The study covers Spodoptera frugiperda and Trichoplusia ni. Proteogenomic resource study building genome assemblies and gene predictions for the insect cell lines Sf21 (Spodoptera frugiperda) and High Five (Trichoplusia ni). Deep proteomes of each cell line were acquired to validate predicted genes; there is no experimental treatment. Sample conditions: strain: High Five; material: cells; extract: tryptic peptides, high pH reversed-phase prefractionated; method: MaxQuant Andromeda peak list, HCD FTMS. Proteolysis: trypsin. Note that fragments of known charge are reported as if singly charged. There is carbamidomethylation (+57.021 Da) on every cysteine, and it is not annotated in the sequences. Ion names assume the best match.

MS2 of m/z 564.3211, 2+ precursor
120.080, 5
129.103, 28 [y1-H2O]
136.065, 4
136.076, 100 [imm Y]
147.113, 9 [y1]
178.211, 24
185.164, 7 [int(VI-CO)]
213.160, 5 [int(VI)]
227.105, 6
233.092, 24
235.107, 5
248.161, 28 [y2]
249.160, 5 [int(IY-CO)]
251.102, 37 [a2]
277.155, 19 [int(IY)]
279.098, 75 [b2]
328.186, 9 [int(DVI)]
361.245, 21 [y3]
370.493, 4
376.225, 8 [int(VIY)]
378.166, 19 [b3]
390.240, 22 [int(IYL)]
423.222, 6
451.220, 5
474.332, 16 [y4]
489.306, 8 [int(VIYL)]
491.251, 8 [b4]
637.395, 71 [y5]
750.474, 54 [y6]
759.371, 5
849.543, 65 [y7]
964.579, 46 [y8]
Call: YDVIYLITK [near certain]
Mods: none
Formula: C55H86N10O15
Mass error: +0.2 ppm
Explained intensity: 88%
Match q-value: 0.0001
Stretches of unproven order: none